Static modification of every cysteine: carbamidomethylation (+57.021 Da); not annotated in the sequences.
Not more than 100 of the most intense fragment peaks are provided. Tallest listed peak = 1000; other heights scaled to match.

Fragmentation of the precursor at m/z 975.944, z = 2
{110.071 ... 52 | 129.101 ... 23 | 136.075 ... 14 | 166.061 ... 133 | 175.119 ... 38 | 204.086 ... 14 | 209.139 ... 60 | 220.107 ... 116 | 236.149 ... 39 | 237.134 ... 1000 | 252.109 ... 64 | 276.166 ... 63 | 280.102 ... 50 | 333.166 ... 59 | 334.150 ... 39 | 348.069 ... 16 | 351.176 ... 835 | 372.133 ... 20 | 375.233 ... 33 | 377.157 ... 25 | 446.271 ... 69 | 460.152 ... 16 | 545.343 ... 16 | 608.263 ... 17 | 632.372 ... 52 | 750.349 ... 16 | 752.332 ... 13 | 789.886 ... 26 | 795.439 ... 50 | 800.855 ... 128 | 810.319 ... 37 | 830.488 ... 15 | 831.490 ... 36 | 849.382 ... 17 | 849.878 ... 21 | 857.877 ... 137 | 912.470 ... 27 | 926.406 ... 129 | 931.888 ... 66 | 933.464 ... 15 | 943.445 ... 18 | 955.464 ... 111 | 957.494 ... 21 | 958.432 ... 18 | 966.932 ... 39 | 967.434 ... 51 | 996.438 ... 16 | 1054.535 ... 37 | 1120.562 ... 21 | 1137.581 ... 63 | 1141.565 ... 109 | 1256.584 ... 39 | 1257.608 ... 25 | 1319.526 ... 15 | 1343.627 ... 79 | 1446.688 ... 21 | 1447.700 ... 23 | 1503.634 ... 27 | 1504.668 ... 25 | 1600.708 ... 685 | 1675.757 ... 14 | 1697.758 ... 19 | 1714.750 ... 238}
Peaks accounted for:
175.119 y1 +R
276.166 y2 +T
375.233 y3 +V
446.271 y4 +A
545.343 y5 +V
632.372 y6 +S
795.439 y7 +Y
955.464 y8 +C
1054.535 y9 +V
1141.565 y10 +S
1256.584 y11 +D
1343.627 y12 +S
752.332 y13++ +C
1600.708 y14 +P
800.855 y14++
1714.750 y15 +N
857.877 y15++
926.406 y16++ +H
237.134 b2 +VH
351.176 b3 +N
608.263 b5 +PC
810.319 b7 +SD
1319.526 b11
333.166 b3-H2O
334.150 b3-NH3
209.139 a2
966.932 p-H2O++
967.434 p-NH3++
252.109 HN internal
372.133 NPC internal
460.152 PCSD internal
110.071 immonium H
136.075 immonium Y
What it could be:
1. VHNPCSDSVCYSVAVTR, probability 99%
Molecular formula: C80H127N25O28S2
Calculated monoisotopic mass: 1949.8724 Da
Explained intensity: 82%
Cleavages seen: 16 of 16
From protein: Signal-induced proliferation-associated 1-like protein 1 (SIPA1L1, O43166)
Observed mass: 1949.873 Da
Order taken from the database: none

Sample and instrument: This one is from Homo sapiens. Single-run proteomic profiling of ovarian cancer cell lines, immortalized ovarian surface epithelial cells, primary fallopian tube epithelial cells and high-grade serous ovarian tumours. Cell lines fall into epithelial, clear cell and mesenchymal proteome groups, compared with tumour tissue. The proteins underwent trypsin digestion. For these spectra the fragmentation method was HCD.